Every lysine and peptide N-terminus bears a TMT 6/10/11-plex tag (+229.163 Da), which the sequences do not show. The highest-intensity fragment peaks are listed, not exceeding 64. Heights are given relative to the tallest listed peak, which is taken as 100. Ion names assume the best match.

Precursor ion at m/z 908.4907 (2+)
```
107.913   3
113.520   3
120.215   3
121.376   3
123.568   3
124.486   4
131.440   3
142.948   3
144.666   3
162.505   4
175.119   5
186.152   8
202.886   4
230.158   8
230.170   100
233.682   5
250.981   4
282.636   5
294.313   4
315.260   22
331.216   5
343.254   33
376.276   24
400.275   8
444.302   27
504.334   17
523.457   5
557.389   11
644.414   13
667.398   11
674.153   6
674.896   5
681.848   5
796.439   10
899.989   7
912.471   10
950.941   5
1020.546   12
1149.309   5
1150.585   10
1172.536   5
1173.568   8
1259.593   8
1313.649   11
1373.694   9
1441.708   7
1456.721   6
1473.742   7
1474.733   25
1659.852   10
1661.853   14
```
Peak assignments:
mz,ion
376.276,y1 +K
504.334,y2 +Q
667.398,y3 +Y
796.439,y4 +E
1259.593,y9
343.254,b1 +I
444.302,b2 +T
557.389,b3 +L
644.414,b4 +S
1020.546,b8
315.260,a1
230.170,tag ion
What it could be:
1. ITLSSSSDEYQK, 99%
Molecular formula: C73[13C]8H132N16[15N]2O28; Precursor mass error: +0.1 ppm; Bond coverage: 8 of 11; Protein: Protein mono-ADP-ribosyltransferase PARP12 (PARP12, A0A8C0QKU4); Organism: Canis lupus; Order not shown by the fragments: S5-D8

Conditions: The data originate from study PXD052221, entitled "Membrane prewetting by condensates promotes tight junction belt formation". The sample derives from Canis lupus familiaris. Sample conditions: strain: MDCK-II. Peptides were produced with trypsin as the protease. Instrument for these spectra: Orbitrap Fusion Lumos.